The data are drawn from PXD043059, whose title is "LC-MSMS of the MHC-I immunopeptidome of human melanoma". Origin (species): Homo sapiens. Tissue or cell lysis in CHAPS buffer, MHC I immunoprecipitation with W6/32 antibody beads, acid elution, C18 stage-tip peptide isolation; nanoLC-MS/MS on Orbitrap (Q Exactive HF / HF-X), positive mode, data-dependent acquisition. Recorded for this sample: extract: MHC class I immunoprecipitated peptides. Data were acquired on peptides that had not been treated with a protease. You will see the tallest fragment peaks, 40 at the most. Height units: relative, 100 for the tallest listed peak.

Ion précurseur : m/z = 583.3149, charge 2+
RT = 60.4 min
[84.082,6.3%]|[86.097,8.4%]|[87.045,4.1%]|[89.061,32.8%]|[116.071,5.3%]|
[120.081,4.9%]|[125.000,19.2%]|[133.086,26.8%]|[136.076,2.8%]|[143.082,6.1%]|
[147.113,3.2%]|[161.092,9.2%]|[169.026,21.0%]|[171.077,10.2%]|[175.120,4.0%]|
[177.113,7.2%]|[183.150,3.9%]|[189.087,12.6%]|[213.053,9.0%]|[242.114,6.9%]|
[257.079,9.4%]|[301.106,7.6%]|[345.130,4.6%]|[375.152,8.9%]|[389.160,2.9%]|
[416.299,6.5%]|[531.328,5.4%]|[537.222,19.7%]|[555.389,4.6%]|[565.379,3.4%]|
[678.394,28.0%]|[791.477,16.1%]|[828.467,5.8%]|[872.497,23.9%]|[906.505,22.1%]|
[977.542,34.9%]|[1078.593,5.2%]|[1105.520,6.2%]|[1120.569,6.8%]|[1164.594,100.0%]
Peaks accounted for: y8 (977.542), y5 (678.394), y7 (906.505), y6 (791.477), b2 (189.087), b2-H2O (171.077), a2 (161.092), b4 (375.152), imm L/I (86.097), b3-H2O (242.114), y3 (416.299), imm K-NH3 (84.082), y4 (531.328), y9 (1078.593), imm F (120.081), y1 (147.113)
Top candidate: STADIFDRIK
Reliability: high
PTMs: none | Elemental formula: C51H84N14O17 | Bonds covered: 8 of 9 | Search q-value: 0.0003 | Taxon: Homo sapiens | Residues whose order the peaks leave open: R8-I9